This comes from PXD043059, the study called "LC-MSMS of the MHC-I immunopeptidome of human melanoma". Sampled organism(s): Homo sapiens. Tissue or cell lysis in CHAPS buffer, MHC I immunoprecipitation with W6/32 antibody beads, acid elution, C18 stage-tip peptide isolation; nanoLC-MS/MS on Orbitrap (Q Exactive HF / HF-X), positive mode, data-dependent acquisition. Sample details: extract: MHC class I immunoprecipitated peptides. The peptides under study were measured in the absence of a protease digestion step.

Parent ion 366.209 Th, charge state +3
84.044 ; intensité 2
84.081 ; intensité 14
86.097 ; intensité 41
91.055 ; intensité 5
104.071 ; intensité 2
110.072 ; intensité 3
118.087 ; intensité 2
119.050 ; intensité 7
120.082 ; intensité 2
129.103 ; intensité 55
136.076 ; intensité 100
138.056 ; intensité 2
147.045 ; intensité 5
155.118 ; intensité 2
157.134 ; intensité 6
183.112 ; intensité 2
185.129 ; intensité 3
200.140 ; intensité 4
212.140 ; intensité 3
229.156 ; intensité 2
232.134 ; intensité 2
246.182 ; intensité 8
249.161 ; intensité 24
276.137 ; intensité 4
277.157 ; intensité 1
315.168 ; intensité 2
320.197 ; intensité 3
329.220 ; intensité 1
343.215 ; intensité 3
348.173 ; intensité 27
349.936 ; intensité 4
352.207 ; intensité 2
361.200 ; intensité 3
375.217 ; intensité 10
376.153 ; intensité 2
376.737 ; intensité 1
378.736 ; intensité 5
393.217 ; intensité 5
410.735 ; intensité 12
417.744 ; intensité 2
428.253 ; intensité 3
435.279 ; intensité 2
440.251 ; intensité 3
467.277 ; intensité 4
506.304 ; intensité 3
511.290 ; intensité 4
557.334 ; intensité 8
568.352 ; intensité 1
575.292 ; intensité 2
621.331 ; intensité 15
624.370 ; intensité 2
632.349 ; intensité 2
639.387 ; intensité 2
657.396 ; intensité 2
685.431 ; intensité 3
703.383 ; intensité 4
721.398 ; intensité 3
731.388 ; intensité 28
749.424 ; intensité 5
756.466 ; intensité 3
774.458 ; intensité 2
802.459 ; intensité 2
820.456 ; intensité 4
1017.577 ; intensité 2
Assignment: YIAKDLM(ox)KV
Confidence: high, 99%
Modified residues: oxidation on M7
Formula: C50H85N11O14S
Matched intensity: 62%
Bond coverage: 8 of 8
Protein match: HEAT repeat-containing protein 1 (HEATR1, Q9H583)
Position in protein: 1013-1021
Organism: Homo sapiens
Precursor neutral mass: 1095.605 Da
What each peak is: 136.076 -> Y immonium, 86.097 -> L/I immonium, 249.161 -> a2, 621.331 -> y5, 84.081 -> K-NH3 immonium, 410.735 -> y7^2+, 375.217 -> y6^2+, 246.182 -> y2, 557.334 -> y5-CH4SO, 157.134 -> int(IA-CO), 378.736 -> y7-CH4SO^2+, 393.217 -> y3, 749.424 -> y6, 276.137 -> int(M(ox)K), 200.140 -> int(AK), 467.277 -> y8^2+, 820.456 -> y7, 506.304 -> y4, 756.466 -> y7-CH4SO, 320.197 -> a3, 185.129 -> int(IA), 343.215 -> y6-CH4SO^2+, 428.253 -> int(IAKD), 685.431 -> y6-CH4SO, 376.153 -> int(DLM(ox)), 802.459 -> y7-H2O, 435.279 -> y8-CH4SO^2+, 118.087 -> y1, 315.168 -> int(AKD), 229.156 -> y2-NH3, 329.220 -> y3-CH4SO, 277.157 -> b2